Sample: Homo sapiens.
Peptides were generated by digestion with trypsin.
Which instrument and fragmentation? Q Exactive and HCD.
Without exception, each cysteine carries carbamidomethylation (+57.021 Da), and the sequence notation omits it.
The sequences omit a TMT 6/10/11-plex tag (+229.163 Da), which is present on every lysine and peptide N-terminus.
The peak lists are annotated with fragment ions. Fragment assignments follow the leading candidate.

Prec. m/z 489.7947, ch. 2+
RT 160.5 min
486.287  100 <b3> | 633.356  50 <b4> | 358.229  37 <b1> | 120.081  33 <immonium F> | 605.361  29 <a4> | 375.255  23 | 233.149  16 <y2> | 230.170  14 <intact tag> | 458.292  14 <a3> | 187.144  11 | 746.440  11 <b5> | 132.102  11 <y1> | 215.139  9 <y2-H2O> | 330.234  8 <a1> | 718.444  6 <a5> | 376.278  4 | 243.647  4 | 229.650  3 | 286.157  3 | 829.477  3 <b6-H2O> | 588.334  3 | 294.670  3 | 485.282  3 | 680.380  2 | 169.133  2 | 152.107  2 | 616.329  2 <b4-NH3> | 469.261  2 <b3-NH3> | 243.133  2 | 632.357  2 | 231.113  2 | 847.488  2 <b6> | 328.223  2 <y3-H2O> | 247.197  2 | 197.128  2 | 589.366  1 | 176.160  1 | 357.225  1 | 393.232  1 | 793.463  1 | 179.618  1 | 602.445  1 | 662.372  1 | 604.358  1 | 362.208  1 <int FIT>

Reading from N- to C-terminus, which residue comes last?
Leucine or isoleucine, written L/I.

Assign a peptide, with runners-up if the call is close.
QGAFITL - 98%

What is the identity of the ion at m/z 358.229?
The peak at m/z 358.229 belongs to b1, i.e. the first residue (Q), charge 1+.

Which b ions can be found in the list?
b1, b3, b4, b5 and b6.

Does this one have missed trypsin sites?
No missed sites.

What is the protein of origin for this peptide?
3-ketodihydrosphingosine reductase (KDSR, Q06136), residues 55 to 61.